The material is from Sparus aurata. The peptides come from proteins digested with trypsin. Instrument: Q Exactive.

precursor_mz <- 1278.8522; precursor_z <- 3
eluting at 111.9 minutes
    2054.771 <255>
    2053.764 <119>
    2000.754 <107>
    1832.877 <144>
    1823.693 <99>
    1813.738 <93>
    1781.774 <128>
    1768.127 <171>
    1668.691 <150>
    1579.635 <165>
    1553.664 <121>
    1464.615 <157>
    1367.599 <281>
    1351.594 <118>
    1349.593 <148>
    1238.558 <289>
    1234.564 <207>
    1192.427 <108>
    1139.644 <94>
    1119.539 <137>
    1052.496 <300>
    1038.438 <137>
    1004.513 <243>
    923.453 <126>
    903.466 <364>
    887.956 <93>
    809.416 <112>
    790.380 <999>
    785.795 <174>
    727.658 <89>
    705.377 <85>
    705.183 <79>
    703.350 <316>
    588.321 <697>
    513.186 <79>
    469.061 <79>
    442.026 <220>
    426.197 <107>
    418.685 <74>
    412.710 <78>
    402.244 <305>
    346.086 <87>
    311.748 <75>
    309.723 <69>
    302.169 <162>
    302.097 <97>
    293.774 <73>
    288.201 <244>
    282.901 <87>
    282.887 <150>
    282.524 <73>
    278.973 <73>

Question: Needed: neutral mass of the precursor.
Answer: The m/z less the proton mass (1.00728), all multiplied by 3, is 3833.535 Da.

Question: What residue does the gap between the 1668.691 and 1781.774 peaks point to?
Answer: The distance between the peaks is 113.083, which fits the residue mass of leucine or isoleucine (L/I), 113.084.

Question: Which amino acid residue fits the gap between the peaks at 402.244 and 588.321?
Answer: Observed 186.077, residue mass 186.079, matched to tryptophan (W).

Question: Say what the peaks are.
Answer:
- y2, 288.201
- internal GED, 302.097
- b3, 302.169
- internal DDD, 346.086
- y3, 402.244
- y4, 588.321
- y5, 703.350
- y6, 790.380
- b7, 809.416
- y7, 903.466
- b9, 923.453
- y8, 1004.513
- b10, 1052.496
- y9, 1119.539
- y10, 1234.564
- b12, 1238.558
- y11, 1349.593
- b13, 1367.599
- y12, 1464.615
- b15, 1553.664
- y13, 1579.635
- b16, 1668.691
- b17, 1781.774
- y17, 2053.764
- y17 M+1, 2054.771

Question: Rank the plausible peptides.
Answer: TVTLQHEGGEGEEGEDIEDDDDDDDDTLSDWNLR
Est. probability: 0.99
Could also be: none close

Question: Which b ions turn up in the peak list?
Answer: b3, b7, b9, b10, b12, b13, b15, b16 and b17.

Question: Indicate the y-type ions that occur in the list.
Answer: y2, y3, y4, y5, y6, y7, y8, y9, y10, y11, y12, y13 and y17.

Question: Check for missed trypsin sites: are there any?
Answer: None were missed.